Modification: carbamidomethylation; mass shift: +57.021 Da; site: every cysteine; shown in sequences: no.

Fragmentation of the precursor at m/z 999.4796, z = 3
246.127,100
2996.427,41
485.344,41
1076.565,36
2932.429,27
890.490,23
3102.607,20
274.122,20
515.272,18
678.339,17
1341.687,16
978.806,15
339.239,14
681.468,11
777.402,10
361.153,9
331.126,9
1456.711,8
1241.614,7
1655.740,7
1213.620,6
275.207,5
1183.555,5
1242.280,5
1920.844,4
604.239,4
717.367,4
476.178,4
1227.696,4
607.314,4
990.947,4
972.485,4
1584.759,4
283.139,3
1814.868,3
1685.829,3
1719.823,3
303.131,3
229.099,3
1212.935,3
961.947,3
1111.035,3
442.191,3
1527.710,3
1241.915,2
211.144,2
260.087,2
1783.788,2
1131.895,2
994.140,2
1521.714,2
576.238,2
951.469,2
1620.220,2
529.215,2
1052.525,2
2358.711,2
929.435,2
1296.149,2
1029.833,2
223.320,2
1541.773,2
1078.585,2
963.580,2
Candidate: RM[Oxidation]VASGVFSTMQTGADGAHWLVYGPWR (almost certain)
Modifications: oxidation on M2
Formula: C134H198N38O37S2
Theoretical neutral mass: 2995.4222 Da
Intensity explained: 38%
Bonds covered: 14 of 26
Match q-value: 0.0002
Protein: Uncharacterized protein (NVIE_011380, A0A060HFH9)
Residues: 57-83
Organism: Nitrososphaera viennensis
Precursor neutral mass: 2995.417 Da
Peak annotations:
361.153  internal TMQ
515.272  y4+
607.314  y9++
678.339  y5+
717.367  b7+
777.402  y6+
890.490  y7+
951.469  b9+
1052.525  b10+
1076.565  y8+
1183.555  b11+
1213.620  y9+
1341.687  y11+
1456.711  y12+
1584.759  y14+
1655.740  b16+
1685.829  y15+
1783.788  b18+
1920.844  b19+
2996.427  prec+

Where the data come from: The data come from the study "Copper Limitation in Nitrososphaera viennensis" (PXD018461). The biological source of the sample is Nitrososphaera viennensis EN76. Sample details: strain: EN76; material: cells; treatment: copper limitation (TETA chelator); time: 13 days; extract: TRIzol protein extract. Peptides were produced with trypsin as the protease. Tandem mass spectra were obtained on Q Exactive Plus. Fragment peaks have been charge-reduced to 1+ wherever their charge could be determined.